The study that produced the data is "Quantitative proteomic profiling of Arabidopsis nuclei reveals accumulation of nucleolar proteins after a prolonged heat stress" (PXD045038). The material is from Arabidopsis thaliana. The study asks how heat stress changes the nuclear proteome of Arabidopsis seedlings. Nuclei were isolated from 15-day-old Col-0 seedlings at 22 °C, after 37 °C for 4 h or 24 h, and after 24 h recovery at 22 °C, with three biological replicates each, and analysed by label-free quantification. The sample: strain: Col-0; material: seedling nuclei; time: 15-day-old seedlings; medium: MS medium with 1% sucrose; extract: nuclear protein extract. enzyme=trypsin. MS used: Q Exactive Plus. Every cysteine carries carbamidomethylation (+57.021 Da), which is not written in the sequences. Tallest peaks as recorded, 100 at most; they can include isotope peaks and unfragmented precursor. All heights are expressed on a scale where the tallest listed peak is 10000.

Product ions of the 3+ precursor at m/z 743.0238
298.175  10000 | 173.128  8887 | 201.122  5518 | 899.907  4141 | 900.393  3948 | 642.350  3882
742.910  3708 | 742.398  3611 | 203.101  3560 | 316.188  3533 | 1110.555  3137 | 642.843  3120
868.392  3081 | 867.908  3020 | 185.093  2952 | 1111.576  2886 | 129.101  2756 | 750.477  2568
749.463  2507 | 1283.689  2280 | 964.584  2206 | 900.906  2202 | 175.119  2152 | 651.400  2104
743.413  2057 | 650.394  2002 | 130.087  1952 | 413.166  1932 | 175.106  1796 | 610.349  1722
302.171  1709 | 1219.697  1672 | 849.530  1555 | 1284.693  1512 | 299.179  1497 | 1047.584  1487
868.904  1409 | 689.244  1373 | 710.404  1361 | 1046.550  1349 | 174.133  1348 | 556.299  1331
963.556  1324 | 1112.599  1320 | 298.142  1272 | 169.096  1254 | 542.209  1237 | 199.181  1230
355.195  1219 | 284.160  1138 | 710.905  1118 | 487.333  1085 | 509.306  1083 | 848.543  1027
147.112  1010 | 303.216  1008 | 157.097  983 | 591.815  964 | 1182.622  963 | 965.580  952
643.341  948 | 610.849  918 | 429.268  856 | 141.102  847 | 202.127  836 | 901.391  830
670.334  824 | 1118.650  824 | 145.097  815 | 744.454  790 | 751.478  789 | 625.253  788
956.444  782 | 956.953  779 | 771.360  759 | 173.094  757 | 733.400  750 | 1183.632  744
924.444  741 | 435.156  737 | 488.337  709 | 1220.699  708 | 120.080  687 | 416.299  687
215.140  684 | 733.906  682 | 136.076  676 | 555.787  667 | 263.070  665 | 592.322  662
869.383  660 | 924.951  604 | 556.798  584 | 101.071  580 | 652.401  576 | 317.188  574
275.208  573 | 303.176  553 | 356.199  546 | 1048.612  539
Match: TTILPAEDEM(ox)PEIM(ox)DSFKK
Posterior probability: 0.99
Alternative assignments: -
Mods: oxidation on M10 and oxidation on M14
Elemental formula: C96H155N21O35S2
Theoretical neutral mass: 2226.0436 Da
Precursor mass error: +2.7 ppm
Intensity explained: 31%
Bond coverage: 8 of 18
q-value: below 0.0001
From protein: Glutamate--glyoxylate aminotransferase 1 (GGAT1, Q9LR30)
Organism: Arabidopsis thaliana
Precursor neutral mass: 2226.050 Da
Residues whose order the peaks leave open: P5-M10, P11-I13, M14-D15, S16-F17
Peak annotations: 147.112 [y1] | 275.208 [y2] | 509.306 [y4] | 771.360 [y6] | 1110.555 [y9] | 555.787 [y9^2+] | 899.907 [y15^2+] | 956.444 [y16^2+] | 203.101 [b2] | 316.188 [b3] | 429.268 [b4] | 129.101 [y1-H2O] | 130.087 [y1-NH3] | 1046.550 [y9-CH4SO] | 924.444 [y16-CH4SO^2+] | 185.093 [b2-H2O] | 298.175 [b3-H2O] | 175.106 [a2] | 298.142 [internal PAE] | 413.166 [internal PAED] | 542.209 [internal PAEDE] | 689.244 [internal PAEDEM(ox)] | 120.080 [imm. F] | 299.179 [b3-H2O isotope] | 924.951 [y16-CH4SO^2+ isotope] | 956.953 [y16^2+ isotope]